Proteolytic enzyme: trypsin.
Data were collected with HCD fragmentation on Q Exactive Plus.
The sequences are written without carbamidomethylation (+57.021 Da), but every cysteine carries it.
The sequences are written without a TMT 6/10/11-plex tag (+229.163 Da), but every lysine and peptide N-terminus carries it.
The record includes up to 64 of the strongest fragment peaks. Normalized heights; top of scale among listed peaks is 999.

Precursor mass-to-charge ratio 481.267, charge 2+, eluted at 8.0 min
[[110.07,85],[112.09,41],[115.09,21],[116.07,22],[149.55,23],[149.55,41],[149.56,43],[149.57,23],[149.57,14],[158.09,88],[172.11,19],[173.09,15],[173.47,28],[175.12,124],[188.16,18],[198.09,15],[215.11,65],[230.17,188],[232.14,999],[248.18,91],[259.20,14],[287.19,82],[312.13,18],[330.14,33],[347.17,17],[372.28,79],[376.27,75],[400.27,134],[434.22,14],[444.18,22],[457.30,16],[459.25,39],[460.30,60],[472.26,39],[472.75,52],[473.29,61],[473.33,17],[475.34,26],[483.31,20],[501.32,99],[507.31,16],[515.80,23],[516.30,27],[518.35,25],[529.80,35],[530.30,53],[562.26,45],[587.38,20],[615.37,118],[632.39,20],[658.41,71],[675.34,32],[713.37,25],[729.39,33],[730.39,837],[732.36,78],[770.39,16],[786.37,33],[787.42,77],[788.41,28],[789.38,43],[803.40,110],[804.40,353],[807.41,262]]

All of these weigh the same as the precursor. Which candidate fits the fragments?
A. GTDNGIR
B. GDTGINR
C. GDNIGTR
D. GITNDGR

Option: D; peptide: GITNDGR. How many b and y ions does each candidate match? 4 for A, 4 for B, 4 for C and 11 for D.

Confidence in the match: confident
Matched peaks:
112.09,R-NH3 immonium
158.09,y_1-NH3
175.12,y_1
215.11,y_2-NH3
230.17,whole tag
232.14,y_2
259.20,a_1
287.19,b_1
330.14,y_3-NH3
347.17,y_3
372.28,a_2
400.27,b_2
444.18,y_4-NH3
472.26,precursor-H2O^2
472.75,precursor-NH3^2
473.33,a_3
483.31,b_3-H2O
501.32,b_3
562.26,y_5
615.37,b_4
675.34,y_6
713.37,b_5-NH3
730.39,b_5
770.39,b_6-NH3
787.42,b_6